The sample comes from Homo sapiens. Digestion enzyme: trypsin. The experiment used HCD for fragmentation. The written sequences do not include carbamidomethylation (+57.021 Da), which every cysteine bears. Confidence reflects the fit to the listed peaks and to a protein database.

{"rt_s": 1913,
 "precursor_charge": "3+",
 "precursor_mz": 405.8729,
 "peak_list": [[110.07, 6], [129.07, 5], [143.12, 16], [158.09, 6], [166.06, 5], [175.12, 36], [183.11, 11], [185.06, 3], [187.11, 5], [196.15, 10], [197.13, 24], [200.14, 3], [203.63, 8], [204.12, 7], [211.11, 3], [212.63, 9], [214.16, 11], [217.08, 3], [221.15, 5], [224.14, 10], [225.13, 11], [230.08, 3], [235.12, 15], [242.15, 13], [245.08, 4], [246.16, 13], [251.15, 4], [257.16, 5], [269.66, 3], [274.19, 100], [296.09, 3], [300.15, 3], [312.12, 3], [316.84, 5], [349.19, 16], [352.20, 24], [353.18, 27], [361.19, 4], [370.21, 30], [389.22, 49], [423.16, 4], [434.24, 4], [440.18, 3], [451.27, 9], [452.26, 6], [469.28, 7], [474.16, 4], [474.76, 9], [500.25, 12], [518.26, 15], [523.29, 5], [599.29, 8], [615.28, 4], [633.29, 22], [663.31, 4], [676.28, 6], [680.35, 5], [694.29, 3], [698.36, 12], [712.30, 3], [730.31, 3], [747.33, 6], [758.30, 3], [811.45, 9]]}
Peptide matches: {"QIQVNDEDVR": "99%"}
Modified residues: none
Chemical formula: C49H82N16O20
Precursor error: +6.4 ppm
Explained intensity: 62%
Bonds covered: 8 of 9
Protein's organism: Homo sapiens
Neutral mass: 1214.597 Da
Explained peaks: 175.12 = y1+, 274.19 = y2+, 389.22 = y3+, 518.26 = y4+, 633.29 = y5+, 747.33 = y6+, 242.15 = b2+, 370.21 = b3+, 469.28 = b4+, 158.09 = y1-NH3+, 257.16 = y2-NH3+, 500.25 = y4-H2O+, 615.28 = y5-H2O+, 730.31 = y6-NH3+, 224.14 = b2-H2O+, 225.13 = b2-NH3+, 352.20 = b3-H2O+, 353.18 = b3-NH3+, 451.27 = b4-H2O+, 452.26 = b4-NH3+, 680.35 = b6-H2O+, 214.16 = a2+, 217.08 = int. DE-CO, 230.08 = int. ND, 245.08 = int. DE